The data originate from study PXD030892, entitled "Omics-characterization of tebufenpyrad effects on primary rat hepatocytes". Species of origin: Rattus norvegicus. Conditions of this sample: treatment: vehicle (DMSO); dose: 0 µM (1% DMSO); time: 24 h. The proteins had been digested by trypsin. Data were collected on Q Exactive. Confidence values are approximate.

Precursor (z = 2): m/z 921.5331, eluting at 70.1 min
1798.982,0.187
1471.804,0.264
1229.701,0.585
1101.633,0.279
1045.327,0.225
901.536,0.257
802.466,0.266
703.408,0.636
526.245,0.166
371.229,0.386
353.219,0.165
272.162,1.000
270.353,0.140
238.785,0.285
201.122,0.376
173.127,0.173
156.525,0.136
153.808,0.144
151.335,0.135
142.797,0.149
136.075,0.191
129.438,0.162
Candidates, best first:
#1 SLAVLEGASLVVGTDGLIK, probability 0.90
Mass error: +0.4 ppm
Share of listed intensity explained: 65%
Protein match: Probable imidazolonepropionase (Amdhd1, D4AAV1)
Location: 118-136
Protein's organism: Rattus norvegicus
Precursor neutral mass: 1841.052 Da
Fragment annotation: 703.408 = y7, 802.466 = y8, 901.536 = y9, 1101.633 = y11, 1229.701 = y13, 201.122 = b2, 272.162 = b3, 371.229 = b4, 353.219 = b4-18, 173.127 = a2